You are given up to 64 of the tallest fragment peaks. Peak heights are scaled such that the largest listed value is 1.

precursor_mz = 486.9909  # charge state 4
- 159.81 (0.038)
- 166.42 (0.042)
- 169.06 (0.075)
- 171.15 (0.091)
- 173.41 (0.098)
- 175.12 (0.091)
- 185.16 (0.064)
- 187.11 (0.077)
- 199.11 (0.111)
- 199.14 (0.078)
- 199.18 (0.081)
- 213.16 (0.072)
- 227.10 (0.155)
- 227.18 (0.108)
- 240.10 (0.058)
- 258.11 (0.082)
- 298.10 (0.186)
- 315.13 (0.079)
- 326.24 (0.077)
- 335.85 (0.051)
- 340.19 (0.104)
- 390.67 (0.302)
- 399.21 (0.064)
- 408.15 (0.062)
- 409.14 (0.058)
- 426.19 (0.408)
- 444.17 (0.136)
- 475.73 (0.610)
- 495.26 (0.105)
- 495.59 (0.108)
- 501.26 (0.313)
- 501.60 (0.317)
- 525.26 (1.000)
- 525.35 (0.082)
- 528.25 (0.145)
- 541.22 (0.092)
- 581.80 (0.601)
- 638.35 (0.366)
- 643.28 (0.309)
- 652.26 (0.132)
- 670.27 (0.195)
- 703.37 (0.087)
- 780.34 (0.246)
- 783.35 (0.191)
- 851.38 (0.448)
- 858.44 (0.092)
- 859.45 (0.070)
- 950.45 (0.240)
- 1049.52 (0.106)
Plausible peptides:
  EGEQPELIVVAHDQ[Deamidated]SHR: very high
PTMs: deamidation on Q14; Share of listed intensity explained: 88%; Cleavages seen: 12 of 16; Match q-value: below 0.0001; Protein match: Phage-like baseplate assembly protein (FEAC_27600, A0A0D8FQF9); Residues: 87-103
Ion assignments: 169.06 (b2-H2O+); 171.15 (VV-CO internal); 175.12 (y1+); 185.16 (IV-CO internal); 199.11 (PE-CO internal); 199.14 (VV internal); 199.18 (LI-CO internal); 213.16 (IV internal); 227.10 (PE internal); 227.18 (LI internal); 240.10 (EQ-H2O internal); 258.11 (EQ internal); 298.10 (b3-H2O+); 315.13 (GEQ internal); 340.19 (PEL internal); 390.67 (y6++); 399.21 (y3+); 426.19 (y7++); 444.17 (b4+); 475.73 (y8++); 501.26 (y13+++); 501.60 (y13+++ isotope); 525.26 (y9++); 528.25 (y4+); 541.22 (b5+); 581.80 (y10++); 638.35 (y11++); 643.28 (y5+); 652.26 (b6-H2O+); 670.27 (b6+); 780.34 (y6+); 783.35 (b7+); 851.38 (y7+); 950.45 (y8+); 1049.52 (y9+)

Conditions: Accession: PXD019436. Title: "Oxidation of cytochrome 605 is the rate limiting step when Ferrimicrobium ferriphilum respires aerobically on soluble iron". The sample originates from Ferrimicrobium acidiphilum DSM 19497. Sample conditions: strain: DSM 19497; material: cells. Protein cleavage by trypsin. Which instrument and fragmentation? Orbitrap Fusion and HCD.